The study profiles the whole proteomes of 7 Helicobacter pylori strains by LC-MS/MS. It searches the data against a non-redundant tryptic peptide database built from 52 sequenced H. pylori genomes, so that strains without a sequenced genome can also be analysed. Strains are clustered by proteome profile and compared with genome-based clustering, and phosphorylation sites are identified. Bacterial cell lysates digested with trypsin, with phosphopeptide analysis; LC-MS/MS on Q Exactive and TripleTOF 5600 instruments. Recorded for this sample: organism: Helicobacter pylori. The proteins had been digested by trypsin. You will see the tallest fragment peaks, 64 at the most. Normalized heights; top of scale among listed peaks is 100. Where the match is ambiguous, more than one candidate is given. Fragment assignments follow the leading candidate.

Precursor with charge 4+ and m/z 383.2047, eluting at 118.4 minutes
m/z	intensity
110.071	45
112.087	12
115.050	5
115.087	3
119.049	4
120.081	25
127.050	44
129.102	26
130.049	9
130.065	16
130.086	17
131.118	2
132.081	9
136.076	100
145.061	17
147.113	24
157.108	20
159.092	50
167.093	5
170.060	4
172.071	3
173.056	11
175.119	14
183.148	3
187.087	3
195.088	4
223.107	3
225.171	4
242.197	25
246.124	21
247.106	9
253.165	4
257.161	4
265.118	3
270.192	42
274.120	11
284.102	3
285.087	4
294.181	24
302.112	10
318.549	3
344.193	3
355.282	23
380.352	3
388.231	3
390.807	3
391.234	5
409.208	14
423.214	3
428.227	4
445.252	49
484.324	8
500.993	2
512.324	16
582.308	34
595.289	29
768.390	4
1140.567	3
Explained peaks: 175.119 y1 +R | 388.231 y3 +NV | 445.252 y4 +G | 582.308 y5 +H | 768.390 y6 +W | 270.192 b2 +RL | 512.324 b4 +LE | 157.108 y1-18 | 257.161 y2-17 | 428.227 y4-17 | 253.165 b2-17 | 242.197 a2 | 355.282 a3 | 484.324 a4 | 167.093 HG-28 internal | 172.071 GN internal | 195.088 HG internal | 246.124 SW-28 internal | 274.120 SW internal | 110.071 immonium H | 112.087 immonium R-17 | 136.076 immonium Y | 159.092 immonium W
First choice: RLLEYSWHGNVR (99%)
PTMs: none
Calculated monoisotopic mass: 1528.7899 Da
Mass error: -0.1 ppm
Neutral mass: 1528.790 Da